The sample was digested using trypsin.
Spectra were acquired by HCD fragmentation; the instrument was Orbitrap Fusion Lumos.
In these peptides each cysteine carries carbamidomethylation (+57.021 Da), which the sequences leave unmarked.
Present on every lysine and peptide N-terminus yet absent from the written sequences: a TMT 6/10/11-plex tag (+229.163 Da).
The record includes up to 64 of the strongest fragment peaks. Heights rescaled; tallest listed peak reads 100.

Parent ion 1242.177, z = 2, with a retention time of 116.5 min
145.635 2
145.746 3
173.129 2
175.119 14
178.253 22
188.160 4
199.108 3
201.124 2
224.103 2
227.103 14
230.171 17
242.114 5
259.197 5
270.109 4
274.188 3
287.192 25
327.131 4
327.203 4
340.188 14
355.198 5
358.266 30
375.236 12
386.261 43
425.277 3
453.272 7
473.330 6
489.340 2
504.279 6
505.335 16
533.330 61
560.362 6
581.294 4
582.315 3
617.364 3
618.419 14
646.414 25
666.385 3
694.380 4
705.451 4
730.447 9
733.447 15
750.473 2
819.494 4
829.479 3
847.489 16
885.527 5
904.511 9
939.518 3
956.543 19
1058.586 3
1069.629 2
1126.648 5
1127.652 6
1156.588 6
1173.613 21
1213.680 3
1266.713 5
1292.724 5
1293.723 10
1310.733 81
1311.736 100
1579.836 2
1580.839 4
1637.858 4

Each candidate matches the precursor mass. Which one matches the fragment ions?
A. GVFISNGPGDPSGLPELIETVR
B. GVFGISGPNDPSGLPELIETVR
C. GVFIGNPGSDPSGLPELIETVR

Answer: A (GVFISNGPGDPSGLPELIETVR). How many b and y ions does each candidate match? 21 for A, 17 for B and 17 for C.

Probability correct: 99%
Fragment ions:
| m/z | ion |
|---|---|
| 1311.736 | y12 isotope |
| 1310.733 | y12 |
| 533.330 | b3 |
| 386.261 | b2 |
| 358.266 | a2 |
| 646.414 | b4 |
| 287.192 | b1 |
| 1173.613 | b10 |
| 956.543 | y8 |
| 230.171 | intact tag |
| 505.335 | a3 |
| 847.489 | b6 |
| 733.447 | b5 |
| 175.119 | y1 |
| 340.188 | int LPE |
| 618.419 | a4 |
| 227.103 | int PE |
| 375.236 | y3 |
| 904.511 | b7 |
| 730.447 | y6 |
| 453.272 | int LPEL |
| 1156.588 | b10-NH3 |
| 504.279 | y4 |
| 1127.652 | y10 isotope |
| 242.114 | int PSG |
| 1126.648 | y10 |
| 1292.724 | y12-H2O |
| 259.197 | a1 |
| 355.198 | int PSGL |
| 581.294 | int PSGLPE |
| 705.451 | a5 |
| 1580.839 | y15 isotope |
| 819.494 | a6 |
| 327.131 | int GPGD |
| 270.109 | int PGD |
| 274.188 | y2 |
| 829.479 | b6-H2O |
| 582.315 | int PELIE |
| 199.108 | int PE-CO |
| 1213.680 | y11 |
| 617.364 | y5 |
| 1058.586 | b9 |
| 939.518 | y8-NH3 |
| 201.124 | int IS |
| 1069.629 | y9 |
| 1579.836 | y15 |
| 224.103 | int PSG-H2O |
| 173.129 | int IS-CO |